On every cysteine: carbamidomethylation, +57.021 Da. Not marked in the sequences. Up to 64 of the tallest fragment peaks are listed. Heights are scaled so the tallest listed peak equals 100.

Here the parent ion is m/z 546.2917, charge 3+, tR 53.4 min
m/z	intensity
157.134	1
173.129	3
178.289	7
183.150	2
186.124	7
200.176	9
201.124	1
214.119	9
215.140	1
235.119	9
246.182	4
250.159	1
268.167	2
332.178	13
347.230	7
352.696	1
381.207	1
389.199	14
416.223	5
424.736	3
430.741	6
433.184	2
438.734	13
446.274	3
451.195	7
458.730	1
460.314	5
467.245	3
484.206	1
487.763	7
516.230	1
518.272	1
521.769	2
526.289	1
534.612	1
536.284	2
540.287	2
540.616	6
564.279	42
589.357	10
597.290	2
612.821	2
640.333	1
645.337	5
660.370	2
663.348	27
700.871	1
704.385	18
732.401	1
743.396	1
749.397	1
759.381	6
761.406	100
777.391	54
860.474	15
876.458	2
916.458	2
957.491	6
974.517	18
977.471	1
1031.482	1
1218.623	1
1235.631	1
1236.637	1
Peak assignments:
- y2, 246.182
- y3, 347.230
- y4, 460.314
- y5, 589.357
- y6, 704.385
- y6++, 352.696
- y7, 761.406
- y7++, 381.207
- y8, 860.474
- y8++, 430.741
- y9, 974.517
- y9++, 487.763
- b2, 235.119
- b4, 451.195
- b5, 564.279
- b6, 663.348
- b6++, 332.178
- b7, 777.391
- b7++, 389.199
- b8, 876.458
- b8++, 438.734
- b9++, 467.245
- y7-H2O, 743.396
- y9-NH3, 957.491
- b4-H2O, 433.184
- b6-H2O, 645.337
- b7-H2O, 759.381
- b9-NH3, 916.458
- b9-NH3++, 458.730
- b10-NH3, 1031.482
- a5, 536.284
- a7, 749.397
- prec-H2O+++, 540.287
- prec-NH3+++, 540.616
- int(TV-CO), 173.129
- int(VN-CO), 186.124
- int(TV), 201.124
- int(VN), 214.119
- int(IT), 215.140
- int(PSEIV), 526.289
- int(PSEIVN), 640.333
Candidates: {"HPSEIVNVGDEITVK": "99%"}
Mods: none
Mass error: +3.9 ppm
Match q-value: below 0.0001
Protein: Small ribosomal subunit protein bS1 (rpsA, P0AG69)
Protein positions: 230-244
Observed mass: 1635.853 Da

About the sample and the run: The sample was taken from Escherichia coli. Recorded for this sample: fraction: peptide SEC fraction 10. The proteins underwent trypsin digestion. The mass spectrometer used was Orbitrap Fusion Lumos, with HCD as the fragmentation method.